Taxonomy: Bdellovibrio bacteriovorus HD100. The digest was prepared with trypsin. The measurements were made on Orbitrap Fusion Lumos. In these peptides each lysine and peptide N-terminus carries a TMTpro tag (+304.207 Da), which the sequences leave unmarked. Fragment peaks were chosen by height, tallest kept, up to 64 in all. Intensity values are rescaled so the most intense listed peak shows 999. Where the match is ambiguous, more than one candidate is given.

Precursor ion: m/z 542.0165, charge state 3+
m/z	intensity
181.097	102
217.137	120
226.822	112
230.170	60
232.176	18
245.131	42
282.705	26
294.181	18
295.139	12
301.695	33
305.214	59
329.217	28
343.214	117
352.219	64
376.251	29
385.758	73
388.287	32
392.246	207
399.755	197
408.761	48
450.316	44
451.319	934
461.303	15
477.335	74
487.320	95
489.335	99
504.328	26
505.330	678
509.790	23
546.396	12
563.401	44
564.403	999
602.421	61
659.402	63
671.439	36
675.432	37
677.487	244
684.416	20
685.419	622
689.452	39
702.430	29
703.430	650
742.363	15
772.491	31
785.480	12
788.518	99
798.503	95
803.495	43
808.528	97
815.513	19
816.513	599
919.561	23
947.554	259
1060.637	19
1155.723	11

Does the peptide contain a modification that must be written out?
No modifications to list.

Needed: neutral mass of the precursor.
Multiplying (m/z − 1.00728) by 3 gives a neutral mass of 1623.028 Da.

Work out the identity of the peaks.
217.14 -> LM-CO internal, 245.13 -> LM internal, 282.71 -> y2++, 305.21 -> cleaved tag, 392.25 -> b1, 451.32 -> y1, 477.34 -> a2, 487.32 -> b2-H2O, 505.33 -> b2, 546.40 -> y2-H2O, 564.40 -> y2, 675.43 -> a4, 677.49 -> y3, 685.42 -> b4-H2O, 703.43 -> b4, 788.52 -> a5, 798.50 -> b5-H2O, 808.53 -> y4, 816.51 -> b5, 919.56 -> a6, 947.55 -> b6, 1060.64 -> b7

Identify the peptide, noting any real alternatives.
SIPTLMIIK, 99%

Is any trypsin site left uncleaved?
None were missed.

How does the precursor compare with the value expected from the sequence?
m/z calculated: 542.0170. Resulting error: -0.8 ppm.